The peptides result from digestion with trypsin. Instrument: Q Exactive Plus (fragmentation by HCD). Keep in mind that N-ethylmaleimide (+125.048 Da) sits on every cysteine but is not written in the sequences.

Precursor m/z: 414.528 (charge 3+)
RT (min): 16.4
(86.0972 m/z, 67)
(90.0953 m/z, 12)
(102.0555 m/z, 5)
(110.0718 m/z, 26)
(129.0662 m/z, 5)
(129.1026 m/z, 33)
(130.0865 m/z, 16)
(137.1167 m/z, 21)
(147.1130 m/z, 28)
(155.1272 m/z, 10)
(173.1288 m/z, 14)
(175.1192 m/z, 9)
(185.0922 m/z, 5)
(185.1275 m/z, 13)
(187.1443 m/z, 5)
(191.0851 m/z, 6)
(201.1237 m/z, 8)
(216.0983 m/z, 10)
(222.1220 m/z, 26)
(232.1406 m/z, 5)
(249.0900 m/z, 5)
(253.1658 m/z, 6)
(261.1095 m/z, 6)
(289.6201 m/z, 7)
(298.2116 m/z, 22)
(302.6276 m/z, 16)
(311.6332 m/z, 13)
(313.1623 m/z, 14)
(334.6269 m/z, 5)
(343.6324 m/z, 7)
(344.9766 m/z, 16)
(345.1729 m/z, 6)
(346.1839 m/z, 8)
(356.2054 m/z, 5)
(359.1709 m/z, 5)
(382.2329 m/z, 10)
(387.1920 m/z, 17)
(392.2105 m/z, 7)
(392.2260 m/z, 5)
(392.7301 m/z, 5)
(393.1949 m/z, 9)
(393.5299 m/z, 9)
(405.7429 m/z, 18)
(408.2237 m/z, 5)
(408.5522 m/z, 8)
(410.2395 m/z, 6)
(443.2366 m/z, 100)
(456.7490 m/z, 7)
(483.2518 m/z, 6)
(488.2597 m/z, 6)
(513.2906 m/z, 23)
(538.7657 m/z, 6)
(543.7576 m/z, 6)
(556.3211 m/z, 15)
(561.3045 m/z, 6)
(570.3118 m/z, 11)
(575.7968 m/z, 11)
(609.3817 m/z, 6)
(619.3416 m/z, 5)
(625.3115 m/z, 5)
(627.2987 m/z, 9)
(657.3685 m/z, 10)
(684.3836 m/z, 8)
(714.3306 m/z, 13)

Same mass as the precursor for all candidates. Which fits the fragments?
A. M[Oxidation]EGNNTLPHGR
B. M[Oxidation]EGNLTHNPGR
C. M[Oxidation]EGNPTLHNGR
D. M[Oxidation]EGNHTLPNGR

D, M[Oxidation]EGNHTLPNGR. The matched b and y ions number 3 for A, 5 for B, 4 for C and 9 for D.

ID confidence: near certain
Identified fragments: immonium L/I at 86.0972; immonium E at 102.0555; immonium H at 110.0718; y1 at 175.1192; y4++ at 222.1220; y2 at 232.1406; a2 at 249.0900; b6-H2O++ at 334.6269; b6++ at 343.6324; y3 at 346.1839; p-CH4SO+++ at 393.1949; p-CH4SO+++ M+1 at 393.5299; y4 at 443.2366; y9++ at 483.2518; y10-H2O++ at 538.7657; y5 at 556.3211; y6 at 657.3685